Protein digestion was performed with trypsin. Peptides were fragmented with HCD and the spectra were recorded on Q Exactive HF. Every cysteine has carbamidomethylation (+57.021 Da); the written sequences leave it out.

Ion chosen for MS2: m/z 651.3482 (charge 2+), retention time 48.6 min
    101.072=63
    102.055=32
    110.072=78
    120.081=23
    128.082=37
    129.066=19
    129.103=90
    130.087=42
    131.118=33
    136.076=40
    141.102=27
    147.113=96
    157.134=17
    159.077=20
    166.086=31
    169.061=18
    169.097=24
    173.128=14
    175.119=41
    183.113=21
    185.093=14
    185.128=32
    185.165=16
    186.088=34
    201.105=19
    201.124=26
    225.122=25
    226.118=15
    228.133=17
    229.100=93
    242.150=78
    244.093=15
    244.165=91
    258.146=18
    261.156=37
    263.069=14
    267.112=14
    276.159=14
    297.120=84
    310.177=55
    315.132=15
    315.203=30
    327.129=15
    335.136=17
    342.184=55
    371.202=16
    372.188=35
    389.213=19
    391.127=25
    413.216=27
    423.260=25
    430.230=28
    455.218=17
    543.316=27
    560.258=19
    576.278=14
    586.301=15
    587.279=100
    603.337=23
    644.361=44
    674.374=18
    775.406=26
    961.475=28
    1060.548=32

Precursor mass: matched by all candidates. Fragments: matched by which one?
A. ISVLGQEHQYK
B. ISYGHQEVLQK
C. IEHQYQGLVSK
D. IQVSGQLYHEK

(D)
Matched b and y ions by option: 3 for A, 2 for B, 1 for C and 7 for D.

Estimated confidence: very strong
Fragment matches:
147.113,y1
276.159,y2
413.216,y3
576.278,y4
961.475,y8
1060.548,y9
242.150,b2
129.103,y1-18
130.087,y1-17
258.146,y2-18
225.122,b2-17
372.188,internal-QVSG
101.072,immonium Q
102.055,immonium E
110.072,immonium H
136.076,immonium Y